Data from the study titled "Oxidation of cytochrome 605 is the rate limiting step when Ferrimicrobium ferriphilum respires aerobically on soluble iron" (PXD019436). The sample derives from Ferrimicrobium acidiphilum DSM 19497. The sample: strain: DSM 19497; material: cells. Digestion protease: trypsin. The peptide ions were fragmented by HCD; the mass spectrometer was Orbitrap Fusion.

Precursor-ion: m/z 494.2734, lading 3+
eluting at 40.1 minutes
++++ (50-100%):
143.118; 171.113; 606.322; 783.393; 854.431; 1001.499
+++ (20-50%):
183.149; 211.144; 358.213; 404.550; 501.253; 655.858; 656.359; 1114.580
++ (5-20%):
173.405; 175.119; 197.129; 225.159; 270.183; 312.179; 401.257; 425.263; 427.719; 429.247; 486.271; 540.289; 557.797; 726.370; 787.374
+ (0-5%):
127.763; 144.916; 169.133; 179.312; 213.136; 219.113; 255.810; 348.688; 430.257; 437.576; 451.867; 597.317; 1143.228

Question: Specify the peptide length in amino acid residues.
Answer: 13 residues in total.

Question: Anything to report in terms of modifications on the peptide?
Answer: No.

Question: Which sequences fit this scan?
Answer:
1) AVVPLFAGWDLHR, 99%

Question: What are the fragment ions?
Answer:
- a2, 143.118
- internal VP-CO, 169.133
- b2, 171.113
- y1, 175.119
- internal PL-CO, 183.149
- internal VP, 197.129
- internal PL, 211.144
- y3++, 213.136
- internal FA, 219.113
- b3, 270.183
- y2, 312.179
- internal PLF, 358.213
- y10+++, 404.550
- y3, 425.263
- y7++, 427.719
- y11+++, 437.576
- internal PLFAG, 486.271
- y8++, 501.253
- y4, 540.289
- y9++, 557.797
- y10-H2O++, 597.317
- y10++, 606.322
- y11++, 655.858
- y11++ isotope, 656.359
- y5, 726.370
- y6, 783.393
- y7, 854.431
- y8, 1001.499
- y9, 1114.580